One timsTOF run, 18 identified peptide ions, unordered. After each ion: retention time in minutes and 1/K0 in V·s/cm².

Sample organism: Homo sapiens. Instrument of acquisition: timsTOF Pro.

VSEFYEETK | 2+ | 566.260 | 31.7 min | 0.893
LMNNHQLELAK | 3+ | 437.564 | 32.4 min | 0.794
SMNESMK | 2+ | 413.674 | 4.8 min | 0.766
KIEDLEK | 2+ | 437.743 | 16.1 min | 0.812
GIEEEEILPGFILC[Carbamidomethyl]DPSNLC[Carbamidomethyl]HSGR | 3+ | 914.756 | 87.7 min | 0.998
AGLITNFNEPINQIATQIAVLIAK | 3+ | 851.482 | 112.8 min | 1.096
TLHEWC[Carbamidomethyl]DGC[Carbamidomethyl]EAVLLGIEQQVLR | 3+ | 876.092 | 93.9 min | 1.111
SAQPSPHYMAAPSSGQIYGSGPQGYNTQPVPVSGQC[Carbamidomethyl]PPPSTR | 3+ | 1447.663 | 56.0 min | 1.153
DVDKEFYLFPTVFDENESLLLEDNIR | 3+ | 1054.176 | 105.9 min | 1.087
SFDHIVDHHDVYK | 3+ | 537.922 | 31.5 min | 0.825
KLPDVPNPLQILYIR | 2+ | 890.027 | 93.5 min | 1.150
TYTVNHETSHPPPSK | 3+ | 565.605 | 16.9 min | 0.899
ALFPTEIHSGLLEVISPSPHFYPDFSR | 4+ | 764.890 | 94.5 min | 0.968
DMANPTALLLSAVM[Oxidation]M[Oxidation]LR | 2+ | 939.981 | 109.3 min | 1.170
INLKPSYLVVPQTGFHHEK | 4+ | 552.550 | 50.5 min | 0.840
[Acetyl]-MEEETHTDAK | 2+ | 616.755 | 23.1 min | 0.951
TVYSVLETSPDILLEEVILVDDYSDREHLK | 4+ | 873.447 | 106.0 min | 1.045
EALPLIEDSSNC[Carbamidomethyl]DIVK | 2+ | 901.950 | 66.7 min | 1.127